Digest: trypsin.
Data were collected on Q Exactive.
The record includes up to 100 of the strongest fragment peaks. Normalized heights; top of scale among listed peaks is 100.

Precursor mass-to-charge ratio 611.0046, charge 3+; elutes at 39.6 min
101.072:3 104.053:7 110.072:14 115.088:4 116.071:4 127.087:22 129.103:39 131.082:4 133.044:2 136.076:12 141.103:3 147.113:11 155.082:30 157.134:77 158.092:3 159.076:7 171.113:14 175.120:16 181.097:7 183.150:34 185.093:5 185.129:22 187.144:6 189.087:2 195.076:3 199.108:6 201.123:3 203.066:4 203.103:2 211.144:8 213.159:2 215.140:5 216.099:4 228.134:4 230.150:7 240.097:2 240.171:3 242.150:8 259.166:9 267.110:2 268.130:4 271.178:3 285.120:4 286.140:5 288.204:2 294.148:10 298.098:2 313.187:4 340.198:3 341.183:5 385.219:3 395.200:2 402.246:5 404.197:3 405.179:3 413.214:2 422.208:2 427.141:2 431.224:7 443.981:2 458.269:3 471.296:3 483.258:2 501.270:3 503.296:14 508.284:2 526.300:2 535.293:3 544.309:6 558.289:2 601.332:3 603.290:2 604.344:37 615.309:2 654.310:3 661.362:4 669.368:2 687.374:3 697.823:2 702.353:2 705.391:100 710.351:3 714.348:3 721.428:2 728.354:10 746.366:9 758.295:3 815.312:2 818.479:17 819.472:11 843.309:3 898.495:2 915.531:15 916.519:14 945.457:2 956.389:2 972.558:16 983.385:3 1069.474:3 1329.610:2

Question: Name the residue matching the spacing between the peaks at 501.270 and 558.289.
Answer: The residue mass of glycine (G) is 57.021, which matches the gap of 57.019.

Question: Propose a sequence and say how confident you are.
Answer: SDIKGGSTIGPITTTNLR
Certainty: almost certain

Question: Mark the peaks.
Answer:
y1-NH3	158.092
y1	175.120
b2	203.066
y2-NH3	271.178
y2	288.204
y3-NH3	385.219
y3	402.246
y8++	458.269
b5-H2O	483.258
b5	501.270
y4	503.296
b6	558.289
y5	604.344
y6	705.391
b8-H2O	728.354
b8	746.366
y7	818.479
y8-NH3	898.495
y8	915.531
y9	972.558